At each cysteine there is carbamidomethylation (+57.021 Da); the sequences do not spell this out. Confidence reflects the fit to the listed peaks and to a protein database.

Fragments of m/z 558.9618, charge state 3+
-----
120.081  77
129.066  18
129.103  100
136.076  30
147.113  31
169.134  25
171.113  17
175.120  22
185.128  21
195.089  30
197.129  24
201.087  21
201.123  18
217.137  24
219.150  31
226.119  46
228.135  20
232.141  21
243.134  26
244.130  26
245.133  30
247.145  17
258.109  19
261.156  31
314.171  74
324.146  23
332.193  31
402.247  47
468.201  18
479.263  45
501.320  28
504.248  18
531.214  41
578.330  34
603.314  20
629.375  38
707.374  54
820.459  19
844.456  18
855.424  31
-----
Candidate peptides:
* FVQEVVQ[Deamidated]SQQVAVGR: 65%
* FVQEVVQSQQVAVGR with an M+1 precursor: 20%
Protein: Rho guanine nucleotide exchange factor 1 (ARHGEF1, Q92888)
Taxon: Homo sapiens
Peaks accounted for (top candidate): 175.120 [y1 +R], 232.141 [y2 +G], 402.247 [y4 +AV], 501.320 [y5 +V], 629.375 [y6 +Q], 247.145 [b2 +FV], 504.248 [b4 +QE], 603.314 [b5 +V], 219.150 [a2], 228.135 [AVG internal], 120.081 [Imm-F]
Apparently also in the isolation window: DKPVTGEQIEVFANK/3 at m/z 558.96, with 147.113 [y1], 244.130 [b2], 261.156 [y2], 332.193 [y3], 479.263 [y4], 578.330 [y5], 707.374 [y6], 820.459 [y7], 855.424 [b8]

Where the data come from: The sample analysed here came from Homo sapiens. Experimental condition: material: cell line; strain: HEYA8. Digest: trypsin. Peptides were fragmented with HCD.